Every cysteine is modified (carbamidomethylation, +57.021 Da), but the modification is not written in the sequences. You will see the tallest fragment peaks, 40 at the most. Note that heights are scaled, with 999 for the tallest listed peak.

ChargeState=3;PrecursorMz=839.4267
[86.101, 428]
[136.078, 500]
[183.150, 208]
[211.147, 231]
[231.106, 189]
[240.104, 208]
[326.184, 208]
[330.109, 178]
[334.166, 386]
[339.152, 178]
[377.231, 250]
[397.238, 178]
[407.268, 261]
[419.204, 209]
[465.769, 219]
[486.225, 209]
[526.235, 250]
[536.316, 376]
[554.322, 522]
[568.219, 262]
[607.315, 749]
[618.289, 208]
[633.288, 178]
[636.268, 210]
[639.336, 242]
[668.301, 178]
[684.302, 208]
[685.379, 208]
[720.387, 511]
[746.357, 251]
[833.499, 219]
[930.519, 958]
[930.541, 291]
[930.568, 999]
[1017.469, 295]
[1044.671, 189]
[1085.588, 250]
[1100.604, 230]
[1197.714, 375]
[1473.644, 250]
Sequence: YGSYNVFWTSNPGLPLLTEMVK
Reliability: 90%
Chemical formula: C118H174N26O33S; Monoisotopic mass: 2515.2457 Da; Error: +5.0 ppm; Matched intensity: 29%; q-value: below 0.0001; Protein match: Mannosyl-oligosaccharide glucosidase (MOGS, Q13724); Location: 257-278; Taxon: Homo sapiens
Peak identities:
[86.101, 428] (?)
[136.078, 500] (imm. Y)
[183.150, 208] (?)
[211.147, 231] (?)
[231.106, 189] (?)
[240.104, 208] (?)
[326.184, 208] (?)
[330.109, 178] (?)
[334.166, 386] (?)
[339.152, 178] (?)
[377.231, 250] (?)
[397.238, 178] (?)
[407.268, 261] (?)
[419.204, 209] (?)
[465.769, 219] (y8^2)
[486.225, 209] (?)
[526.235, 250] (?)
[536.316, 376] (?)
[554.322, 522] (int. PLLTE)
[568.219, 262] (?)
[607.315, 749] (y5)
[618.289, 208] (?)
[633.288, 178] (?)
[636.268, 210] (?)
[639.336, 242] (?)
[668.301, 178] (?)
[684.302, 208] (b6)
[685.379, 208] (?)
[720.387, 511] (y6)
[746.357, 251] (?)
[833.499, 219] (?)
[930.519, 958] (?)
[930.541, 291] (y8)
[930.568, 999] (?)
[1017.469, 295] (?)
[1044.671, 189] (?)
[1085.588, 250] (?)
[1100.604, 230] (?)
[1197.714, 375] (y11)
[1473.644, 250] (b13)

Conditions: Taxon: Homo sapiens. Recorded for this sample: strain: 585A1 induced pluripotent stem cell line; material: cells. Protein cleavage by trypsin. For these measurements the instrument was TripleTOF 5600.